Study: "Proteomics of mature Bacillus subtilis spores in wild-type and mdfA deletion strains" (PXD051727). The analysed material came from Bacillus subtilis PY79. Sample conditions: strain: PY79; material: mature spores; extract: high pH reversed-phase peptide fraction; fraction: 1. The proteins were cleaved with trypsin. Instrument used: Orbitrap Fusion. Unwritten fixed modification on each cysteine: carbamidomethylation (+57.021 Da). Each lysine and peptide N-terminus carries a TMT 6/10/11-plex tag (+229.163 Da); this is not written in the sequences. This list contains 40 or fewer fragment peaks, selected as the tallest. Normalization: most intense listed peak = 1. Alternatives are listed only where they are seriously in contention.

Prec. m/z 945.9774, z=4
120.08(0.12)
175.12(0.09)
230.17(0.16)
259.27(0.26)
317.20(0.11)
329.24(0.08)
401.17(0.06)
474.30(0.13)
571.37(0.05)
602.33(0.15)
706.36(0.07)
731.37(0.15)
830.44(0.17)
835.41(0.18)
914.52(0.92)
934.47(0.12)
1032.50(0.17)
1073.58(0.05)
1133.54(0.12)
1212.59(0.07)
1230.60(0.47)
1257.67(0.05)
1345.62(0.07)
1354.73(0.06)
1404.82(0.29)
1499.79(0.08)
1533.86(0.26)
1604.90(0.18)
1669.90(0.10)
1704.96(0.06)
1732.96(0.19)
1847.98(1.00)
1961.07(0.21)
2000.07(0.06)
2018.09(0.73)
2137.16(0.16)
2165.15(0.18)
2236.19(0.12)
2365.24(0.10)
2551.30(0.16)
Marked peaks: b12 1847.98, b14 2018.09, y12 1230.60, b8 1404.82, b9 1533.86, b13 1961.07, b11 1732.96, b10 1604.90, b5 835.41, b15 2165.15, y8 830.44, y10 1032.50, cleaved tag 230.17, a15 2137.16, b19 2551.30, y6 602.33, y7 731.37, imm. F 120.08, y11 1133.54, b6 934.47, b16 2236.19, y3 317.20, b17 2365.24, y1 175.12, y13 1345.62, y12-H2O 1212.59, b4 706.36, int DPTS 401.17, b14-H2O 2000.07, a11 1704.96
Candidates, best first:
* SPYEEVLKEAQDLGFAEADPTSDVEGLDAAR (0.99)
PTMs: only the fixed ones
Formula: C159[13C]8H260N38[15N]2O59
Calculated monoisotopic mass: 3779.8783 Da
Error: +0.6 ppm
Explained intensity: 77%
Cleavages seen: 22 of 30
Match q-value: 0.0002